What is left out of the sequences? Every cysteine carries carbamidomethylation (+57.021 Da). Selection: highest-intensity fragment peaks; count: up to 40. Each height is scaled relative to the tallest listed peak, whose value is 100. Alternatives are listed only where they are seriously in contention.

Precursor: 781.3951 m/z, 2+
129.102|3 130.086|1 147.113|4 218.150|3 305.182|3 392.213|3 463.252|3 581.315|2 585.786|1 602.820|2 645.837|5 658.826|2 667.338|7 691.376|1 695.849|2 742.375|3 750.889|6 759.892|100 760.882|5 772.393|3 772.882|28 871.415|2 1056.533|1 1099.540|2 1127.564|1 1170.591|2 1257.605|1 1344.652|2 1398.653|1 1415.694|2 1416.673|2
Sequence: LDELRDEGK[+43.0058]ASSAK 90%
Mods: carbamylation on K9 | Molecular formula: C63H108N20O26 | Calculated mass: 1560.7744 Da | Mass error: +0.8 ppm | Backbone bonds with an ion: 9 of 13 | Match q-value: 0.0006 | From protein: Albumin (ALB, P02768) | Residues the ladder does not order: L1-D2, L4-D6, G8-K9
Peak labels: y1 = 147.11, y2 = 218.15, y3 = 305.18, y4 = 392.21, y5 = 463.25, y7 = 691.38, y11++ = 602.82, y12++ = 667.34, b6 = 742.38, b7 = 871.42, b9 = 1099.54, b10 = 1170.59, b10++ = 585.79, b11 = 1257.61, b12 = 1344.65, b13 = 1415.69, y1-H2O = 129.10, y1-NH3 = 130.09, y12-NH3++ = 658.83, b13-NH3 = 1398.65, p-H2O++ = 772.39, p-NH3++ = 772.88

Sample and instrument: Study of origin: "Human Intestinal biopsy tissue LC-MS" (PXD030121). Sample from Homo sapiens. Recorded for this sample: material: colon biopsy tissue; clinical group: severe ulcerative colitis; treatment: none (no infliximab history). The digesting enzyme was trypsin. Fragmentation was carried out by HCD, with Orbitrap Exploris 480 as the instrument.